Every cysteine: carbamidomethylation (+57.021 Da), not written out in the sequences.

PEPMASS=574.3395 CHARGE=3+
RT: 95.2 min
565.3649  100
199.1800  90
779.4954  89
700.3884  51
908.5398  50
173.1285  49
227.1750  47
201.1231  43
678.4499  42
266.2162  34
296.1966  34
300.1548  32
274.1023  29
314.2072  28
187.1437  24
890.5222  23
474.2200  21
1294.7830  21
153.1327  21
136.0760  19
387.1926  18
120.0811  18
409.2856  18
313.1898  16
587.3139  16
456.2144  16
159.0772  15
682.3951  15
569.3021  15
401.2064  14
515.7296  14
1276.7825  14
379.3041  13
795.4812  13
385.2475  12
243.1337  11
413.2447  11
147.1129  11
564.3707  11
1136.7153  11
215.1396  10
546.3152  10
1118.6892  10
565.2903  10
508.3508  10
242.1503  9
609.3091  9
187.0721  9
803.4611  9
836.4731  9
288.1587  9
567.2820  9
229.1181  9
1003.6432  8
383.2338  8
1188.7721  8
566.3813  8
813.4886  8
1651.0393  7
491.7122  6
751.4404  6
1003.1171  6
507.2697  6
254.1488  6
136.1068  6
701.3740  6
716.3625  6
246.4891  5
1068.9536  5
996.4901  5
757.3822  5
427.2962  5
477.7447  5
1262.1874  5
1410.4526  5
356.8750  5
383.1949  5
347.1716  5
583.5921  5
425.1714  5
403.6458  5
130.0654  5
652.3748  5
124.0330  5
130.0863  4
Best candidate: ILSISADIETIGEILK[Label:13C(6)], very high
Mods: a heavy SILAC label on K16
Formula: C71[13C]6H135N17O26
Calculated monoisotopic mass: 1719.9965 Da
Protein: Heterogeneous nuclear ribonucleoprotein K (HNRNPK, P61978)
Residues: 87-102
Observed mass: 1719.997 Da
Identified fragments: 136.11 = y1-NH3+, 153.13 = y1+, 159.08 = internal SA, 173.13 = internal LS-CO, 187.07 = internal AD, 187.14 = internal TI-CO, 199.18 = a2+, 201.12 = internal LS, 215.14 = internal TI, 227.18 = b2+, 229.12 = internal DI, 243.13 = internal IE, 266.22 = y2+, 274.10 = internal SAD, 288.16 = internal SIS, 296.20 = b3-H2O+, 300.15 = internal ADI, 314.21 = b3+, 379.30 = y3+, 387.19 = internal ISAD, 401.21 = internal ETIG, 409.29 = b4-H2O+, 413.24 = internal IGEI, 427.30 = b4+, 508.35 = y4+, 565.36 = y5+, 678.45 = y6+, 700.39 = b7+, 779.50 = y7+, 890.52 = y8-H2O+, 908.54 = y8+

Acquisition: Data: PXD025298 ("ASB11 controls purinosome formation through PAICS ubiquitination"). This sample is of Homo sapiens origin. SILAC-labelled (Arg10/Lys6 vs light) human kidney cells treated with 1 mM MG132 for 16 h; urea lysis, Lys-C/trypsin digestion, anti-K-ε-GG ubiquitin remnant enrichment, nanoLC-MS/MS on Orbitrap Elite. Sample conditions: material: kidney cells; treatment: proteasome inhibitor MG132; dose: 1 mM; time: 16 hours; medium: SILAC DMEM with 10% dialyzed fetal bovine serum; extract: K-ε-GG ubiquitin remnant peptide enrichment; method: SILAC (heavy Arg10/Lys6 vs light), Orbitrap Elite; silac mix: ASB11 overexpression (heavy) vs empty vector (light). Enzyme: trypsin. Fragmentation used: HCD.